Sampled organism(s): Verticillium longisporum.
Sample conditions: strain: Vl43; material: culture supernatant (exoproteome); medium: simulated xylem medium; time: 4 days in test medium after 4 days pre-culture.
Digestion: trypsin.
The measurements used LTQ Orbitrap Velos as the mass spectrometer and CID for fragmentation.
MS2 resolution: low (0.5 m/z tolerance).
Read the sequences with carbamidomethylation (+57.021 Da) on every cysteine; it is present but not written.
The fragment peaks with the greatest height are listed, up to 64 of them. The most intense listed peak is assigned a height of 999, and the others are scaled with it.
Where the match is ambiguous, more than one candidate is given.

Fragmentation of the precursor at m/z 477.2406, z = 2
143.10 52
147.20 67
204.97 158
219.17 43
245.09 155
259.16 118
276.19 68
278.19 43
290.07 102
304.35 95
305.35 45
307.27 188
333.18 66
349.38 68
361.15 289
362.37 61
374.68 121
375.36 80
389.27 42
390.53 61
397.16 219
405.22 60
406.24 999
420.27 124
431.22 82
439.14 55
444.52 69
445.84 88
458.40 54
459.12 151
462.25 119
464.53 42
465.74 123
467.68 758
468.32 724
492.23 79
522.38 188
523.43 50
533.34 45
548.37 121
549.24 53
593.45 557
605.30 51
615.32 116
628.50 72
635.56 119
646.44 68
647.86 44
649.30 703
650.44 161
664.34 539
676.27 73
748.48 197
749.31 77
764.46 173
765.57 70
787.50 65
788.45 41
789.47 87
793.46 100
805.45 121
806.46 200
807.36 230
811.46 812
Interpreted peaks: 406.24 -> y7^2+; 811.46 -> y7; 468.32 -> parent-H2O^2+; 593.45 -> y5; 664.34 -> y6; 361.15 -> b4; 807.36 -> b8; 462.25 -> b5; 290.07 -> b3; 492.23 -> y4; 676.27 -> b7; 147.20 -> y1; 143.10 -> b2; 605.30 -> b6; 278.19 -> y2
Ranked matches:
1. AAFATE[Methyl]AMK	probable, 90%
PTMs: methylation on E6; Monoisotopic mass: 952.4688 Da; Mass error: -2.3 ppm; Explained intensity: 44%; Backbone bonds with an ion: 7 of 8; Source protein: Glucose-methanol-choline oxidoreductase N-terminal domain-containing protein (BN1708_009654, A0A0G4KJM9); Observed mass: 952.467 Da; Order taken from the database: none